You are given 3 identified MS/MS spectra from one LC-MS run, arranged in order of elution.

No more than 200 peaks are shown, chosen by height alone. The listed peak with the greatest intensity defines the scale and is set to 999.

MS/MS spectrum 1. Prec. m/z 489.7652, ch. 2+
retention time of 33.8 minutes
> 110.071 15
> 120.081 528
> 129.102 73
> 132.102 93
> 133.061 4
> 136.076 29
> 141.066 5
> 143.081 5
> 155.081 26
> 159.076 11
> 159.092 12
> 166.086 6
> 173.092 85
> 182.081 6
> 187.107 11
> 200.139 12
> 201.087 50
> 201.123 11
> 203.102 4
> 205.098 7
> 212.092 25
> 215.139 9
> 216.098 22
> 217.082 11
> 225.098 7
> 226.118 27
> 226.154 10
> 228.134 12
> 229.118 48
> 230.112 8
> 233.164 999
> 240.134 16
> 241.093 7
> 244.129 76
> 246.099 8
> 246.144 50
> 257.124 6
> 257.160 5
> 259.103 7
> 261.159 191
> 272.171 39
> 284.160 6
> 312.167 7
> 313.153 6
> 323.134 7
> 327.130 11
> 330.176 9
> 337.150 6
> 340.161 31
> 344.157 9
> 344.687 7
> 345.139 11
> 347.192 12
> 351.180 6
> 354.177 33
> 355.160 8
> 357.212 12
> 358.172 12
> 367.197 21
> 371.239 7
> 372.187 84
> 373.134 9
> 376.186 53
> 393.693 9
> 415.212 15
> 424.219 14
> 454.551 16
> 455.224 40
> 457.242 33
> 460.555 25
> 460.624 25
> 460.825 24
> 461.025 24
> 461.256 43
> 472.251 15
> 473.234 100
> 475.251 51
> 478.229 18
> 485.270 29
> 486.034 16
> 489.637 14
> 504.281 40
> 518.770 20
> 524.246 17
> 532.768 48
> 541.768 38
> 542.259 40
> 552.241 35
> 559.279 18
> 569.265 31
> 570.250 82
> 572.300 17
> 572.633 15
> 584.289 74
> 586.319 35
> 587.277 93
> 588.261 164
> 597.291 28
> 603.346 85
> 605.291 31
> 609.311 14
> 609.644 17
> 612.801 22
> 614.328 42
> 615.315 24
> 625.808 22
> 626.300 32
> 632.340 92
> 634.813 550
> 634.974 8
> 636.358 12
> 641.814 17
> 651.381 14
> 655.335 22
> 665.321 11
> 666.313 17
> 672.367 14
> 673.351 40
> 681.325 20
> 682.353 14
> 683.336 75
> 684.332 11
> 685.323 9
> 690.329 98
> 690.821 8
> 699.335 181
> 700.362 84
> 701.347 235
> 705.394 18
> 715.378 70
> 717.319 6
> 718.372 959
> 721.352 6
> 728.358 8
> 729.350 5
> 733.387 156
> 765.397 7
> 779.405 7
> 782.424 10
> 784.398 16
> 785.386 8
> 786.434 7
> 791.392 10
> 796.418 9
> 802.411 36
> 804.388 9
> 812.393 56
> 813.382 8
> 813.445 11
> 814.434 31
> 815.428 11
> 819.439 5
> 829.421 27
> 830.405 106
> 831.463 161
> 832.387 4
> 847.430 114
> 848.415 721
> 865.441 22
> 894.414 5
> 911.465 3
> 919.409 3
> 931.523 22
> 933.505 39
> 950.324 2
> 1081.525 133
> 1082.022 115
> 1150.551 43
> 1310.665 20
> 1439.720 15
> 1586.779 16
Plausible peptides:
1) FIDKQTNL (confident, 99%)
Chemical formula: C44H71N11O14
Theoretical neutral mass: 977.5182 Da
Intensity explained: 53%
Bond coverage: 7 of 7
Measured neutral mass: 977.516 Da
Peak identities: 132.102: y1, 246.144: y2, 347.192: y3, 475.251: y4, 603.346: y5, 718.372: y6, 831.463: y7, 261.159: b2, 376.186: b3, 504.281: b4, 632.340: b5, 733.387: b6, 367.197: b6^2, 847.430: b7, 424.219: b7^2, 228.134: y2-H2O, 229.118: y2-NH3, 457.242: y4-H2O, 586.319: y5-NH3, 700.362: y6-H2O, 701.347: y6-NH3, 351.180: y6-NH3^2, 813.445: y7-H2O, 814.434: y7-NH3, 358.172: b3-H2O, 244.129: b4-NH3^2, 614.328: b5-H2O, 615.315: b5-NH3, 715.378: b6-H2O, 829.421: b7-H2O, 830.405: b7-NH3, 415.212: b7-H2O^2, 233.164: a2, 705.394: a6, 819.439: a7, 216.098: int. TN, 230.112: int. QT, 257.160: int. KQ, 344.157: int. QTN, 357.212: int. IDK, 372.187: int. DKQ, 472.251: int. KQTN, 473.234: int. DKQT, 485.270: int. IDKQ, 120.081: immonium F

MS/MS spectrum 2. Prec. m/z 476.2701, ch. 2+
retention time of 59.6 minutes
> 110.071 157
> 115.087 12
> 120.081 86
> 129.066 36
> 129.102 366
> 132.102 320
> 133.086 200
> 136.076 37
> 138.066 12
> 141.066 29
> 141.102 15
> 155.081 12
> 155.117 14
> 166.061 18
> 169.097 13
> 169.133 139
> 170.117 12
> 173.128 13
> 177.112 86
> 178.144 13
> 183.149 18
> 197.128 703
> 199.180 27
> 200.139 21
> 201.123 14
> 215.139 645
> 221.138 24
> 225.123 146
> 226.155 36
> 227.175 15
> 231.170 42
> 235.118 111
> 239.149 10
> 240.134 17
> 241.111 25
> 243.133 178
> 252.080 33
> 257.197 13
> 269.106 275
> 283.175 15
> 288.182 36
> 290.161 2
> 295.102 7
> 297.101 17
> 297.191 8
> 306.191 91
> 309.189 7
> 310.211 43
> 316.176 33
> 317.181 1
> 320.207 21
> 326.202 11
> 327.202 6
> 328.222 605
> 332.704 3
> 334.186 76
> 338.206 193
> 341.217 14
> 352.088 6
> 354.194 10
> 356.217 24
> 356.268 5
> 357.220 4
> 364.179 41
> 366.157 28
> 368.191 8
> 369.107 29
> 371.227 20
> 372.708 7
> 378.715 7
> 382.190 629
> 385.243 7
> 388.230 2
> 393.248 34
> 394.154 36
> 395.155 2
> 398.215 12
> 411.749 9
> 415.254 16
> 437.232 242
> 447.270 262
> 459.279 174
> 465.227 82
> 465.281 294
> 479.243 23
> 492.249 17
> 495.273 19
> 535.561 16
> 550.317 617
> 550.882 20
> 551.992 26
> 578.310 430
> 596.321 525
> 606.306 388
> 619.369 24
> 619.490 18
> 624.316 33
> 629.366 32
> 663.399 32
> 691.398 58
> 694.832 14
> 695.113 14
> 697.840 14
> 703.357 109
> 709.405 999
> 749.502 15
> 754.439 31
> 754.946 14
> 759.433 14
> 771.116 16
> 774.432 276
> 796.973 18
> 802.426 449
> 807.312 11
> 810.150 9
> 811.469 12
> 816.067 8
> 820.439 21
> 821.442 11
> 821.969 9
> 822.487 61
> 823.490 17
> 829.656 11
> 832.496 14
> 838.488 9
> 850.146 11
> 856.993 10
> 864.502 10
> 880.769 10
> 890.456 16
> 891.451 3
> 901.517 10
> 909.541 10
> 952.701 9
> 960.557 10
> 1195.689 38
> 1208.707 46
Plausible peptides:
1) ELLMHPVL (confident, 99%)
Chemical formula: C44H74N10O11S
Theoretical neutral mass: 950.5259 Da
Intensity explained: 65%
Bond coverage: 7 of 7
Measured neutral mass: 950.526 Da
Peak identities: 132.102: y1, 231.170: y2, 328.222: y3, 465.281: y4, 596.321: y5, 709.405: y6, 822.487: y7, 411.749: y7^2, 243.133: b2, 356.217: b3, 624.316: b5, 820.439: b7, 310.211: y3-H2O, 447.270: y4-H2O, 225.123: b2-H2O, 338.206: b3-H2O, 606.306: b5-H2O, 703.357: b6-H2O, 802.426: b7-H2O, 215.139: a2, 169.133: int. PV-CO, 197.128: int. PV, 199.180: int. LL-CO, 227.175: int. LL, 235.118: int. HP, 241.111: int. MH-CO, 269.106: int. MH, 334.186: int. HPV, 366.157: int. MHP, 382.190: int. LMH, 465.227: int. MHPV, 479.243: int. LMHP, 495.273: int. LLMH, 110.071: immonium H, 357.220: b3 13C, 821.442: b7 13C, 823.490: y7 13C

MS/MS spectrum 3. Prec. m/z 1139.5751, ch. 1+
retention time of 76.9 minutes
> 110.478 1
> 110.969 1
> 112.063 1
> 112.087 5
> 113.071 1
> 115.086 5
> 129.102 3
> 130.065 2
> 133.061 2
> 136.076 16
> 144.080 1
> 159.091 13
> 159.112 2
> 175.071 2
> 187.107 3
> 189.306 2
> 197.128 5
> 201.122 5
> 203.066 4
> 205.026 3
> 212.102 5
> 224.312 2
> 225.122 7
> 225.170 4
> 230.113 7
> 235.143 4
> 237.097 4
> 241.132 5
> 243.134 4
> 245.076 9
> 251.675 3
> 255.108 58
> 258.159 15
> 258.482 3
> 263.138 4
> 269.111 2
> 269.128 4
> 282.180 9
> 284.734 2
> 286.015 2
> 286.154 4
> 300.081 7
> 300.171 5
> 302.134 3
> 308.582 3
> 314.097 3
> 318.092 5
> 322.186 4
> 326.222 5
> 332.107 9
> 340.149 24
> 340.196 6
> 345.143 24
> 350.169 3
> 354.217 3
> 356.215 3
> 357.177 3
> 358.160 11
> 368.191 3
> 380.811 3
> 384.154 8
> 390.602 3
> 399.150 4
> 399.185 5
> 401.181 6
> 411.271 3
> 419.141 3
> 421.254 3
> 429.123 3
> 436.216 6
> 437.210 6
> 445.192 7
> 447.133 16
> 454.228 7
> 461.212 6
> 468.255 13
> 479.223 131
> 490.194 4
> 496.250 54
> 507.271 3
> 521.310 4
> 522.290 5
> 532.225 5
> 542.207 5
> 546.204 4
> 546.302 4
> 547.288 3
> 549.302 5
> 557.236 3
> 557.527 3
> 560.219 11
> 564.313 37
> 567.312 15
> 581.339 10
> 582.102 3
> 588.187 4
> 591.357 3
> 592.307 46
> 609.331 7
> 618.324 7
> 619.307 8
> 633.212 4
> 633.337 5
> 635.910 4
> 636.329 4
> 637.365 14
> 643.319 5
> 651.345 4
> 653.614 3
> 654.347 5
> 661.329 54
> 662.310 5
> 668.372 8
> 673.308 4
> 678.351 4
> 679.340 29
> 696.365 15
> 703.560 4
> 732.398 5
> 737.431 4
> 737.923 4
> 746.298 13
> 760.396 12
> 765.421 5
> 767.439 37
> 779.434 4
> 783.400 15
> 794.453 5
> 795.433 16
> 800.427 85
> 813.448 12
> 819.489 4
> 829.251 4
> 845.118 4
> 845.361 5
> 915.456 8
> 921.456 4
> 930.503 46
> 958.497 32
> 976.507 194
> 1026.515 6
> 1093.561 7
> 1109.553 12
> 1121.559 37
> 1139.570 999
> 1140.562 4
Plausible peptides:
1) (pyro)-QLDRISVYY (confident, 99%)
Chemical formula: C53H78N12O16
Theoretical neutral mass: 1138.5659 Da
Intensity explained: 65%
Bond coverage: 7 of 8
Measured neutral mass: 1138.568 Da
Peak identities: 345.143: y2, 800.427: y6, 915.456: y7, 225.122: b2, 340.149: b3, 496.250: b4, 609.331: b5, 696.365: b6, 795.433: b7, 958.497: b8, 783.400: y6-NH3, 479.223: b4-NH3, 592.307: b5-NH3, 678.351: b6-H2O, 679.340: b6-NH3, 197.128: a2, 468.255: a4, 581.339: a5, 668.372: a6, 767.439: a7, 930.503: a8, 1121.559: precursor-H2O, 1139.570: precursor, 350.169: int. SVY, 112.087: immonium R-NH3, 136.076: immonium Y

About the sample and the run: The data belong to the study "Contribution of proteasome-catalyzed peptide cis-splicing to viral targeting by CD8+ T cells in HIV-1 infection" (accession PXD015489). The biological material was derived from Homo sapiens. Sample details: strain: C8166; material: T cell line cells; treatment: uninfected; extract: HLA class I-bound peptides (W6/32 immunoprecipitation). Was there a digestion step? No, the peptides were measured without protease treatment. Acquisition instrument: Orbitrap Fusion Lumos.